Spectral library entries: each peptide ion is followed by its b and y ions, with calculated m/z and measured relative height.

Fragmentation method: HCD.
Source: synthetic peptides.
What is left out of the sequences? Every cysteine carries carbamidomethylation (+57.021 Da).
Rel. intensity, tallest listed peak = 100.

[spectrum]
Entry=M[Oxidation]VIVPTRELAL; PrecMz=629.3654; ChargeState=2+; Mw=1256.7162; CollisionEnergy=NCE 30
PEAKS
132.10, 3% y1; 203.14, 5% y2;
247.11, 56% b2; 360.20, 80% b3;
400.24, 5% y7^2+; 459.26, 11% b4;
471.76, 5% b8^2+; 528.30, 3% b9^2+;
563.82, 1% b10^2+; 702.41, 2% y6;
799.47, 100% y7; 898.54, 48% y8;
942.51, 2% b8; 1011.62, 47% y9;
1055.59, 3% b9; 1110.69, 3% y10;
1126.63, 2% b10

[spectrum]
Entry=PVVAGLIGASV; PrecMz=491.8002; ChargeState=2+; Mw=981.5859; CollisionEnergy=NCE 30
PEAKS
118.09, 33% y1; 197.13, 23% b2;
205.12, 100% y2; 296.20, 18% b3;
333.18, 5% y4; 367.23, 10% b4;
424.26, 24% b5; 446.26, 4% y5;
537.34, 66% b6; 650.42, 15% b7;
707.45, 35% b8; 778.48, 9% b9

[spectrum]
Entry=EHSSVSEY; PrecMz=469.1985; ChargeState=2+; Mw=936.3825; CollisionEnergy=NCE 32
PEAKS
182.08, 100% y1; 267.11, 45% b2;
311.12, 2% y2; 354.14, 15% b3;
441.17, 11% b4; 540.24, 13% b5;
627.27, 13% b6; 756.32, 7% b7

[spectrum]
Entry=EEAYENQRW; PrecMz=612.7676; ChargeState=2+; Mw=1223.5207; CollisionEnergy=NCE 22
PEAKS
205.10, 14% y1; 259.09, 34% b2;
330.13, 22% b3; 361.20, 18% y2;
366.67, 2% y5^2+; 448.21, 30% y6^2+;
483.73, 27% y7^2+; 489.26, 18% y3;
493.19, 8% b4; 510.72, 5% b8^2+;
548.25, 3% y8^2+; 603.30, 70% y4;
622.24, 4% b5; 732.34, 100% y5;
736.28, 2% b6; 864.34, 2% b7;
895.41, 50% y6; 966.44, 54% y7;
1020.44, 5% b8; 1095.49, 1% y8

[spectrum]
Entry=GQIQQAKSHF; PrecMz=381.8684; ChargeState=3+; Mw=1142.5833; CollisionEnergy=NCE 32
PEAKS
166.09, 100% y1; 186.09, 85% b2;
303.15, 66% y2; 390.18, 59% y3;
423.22, 14% y7^2+; 518.27, 42% y4;
589.31, 56% y5; 717.37, 27% y6;
845.43, 7% y7

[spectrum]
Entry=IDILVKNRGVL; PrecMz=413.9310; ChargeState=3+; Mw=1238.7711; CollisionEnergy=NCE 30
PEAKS
132.10, 24% y1; 229.12, 75% b2;
342.20, 34% b3; 343.72, 14% y6^2+;
393.25, 32% y7^2+; 444.29, 4% y4;
449.80, 53% y8^2+; 506.34, 44% y9^2+;
554.85, 5% b10^2+; 558.34, 33% y5;
563.85, 100% y10^2+; 686.43, 73% y6;
785.50, 64% y7; 898.58, 28% y8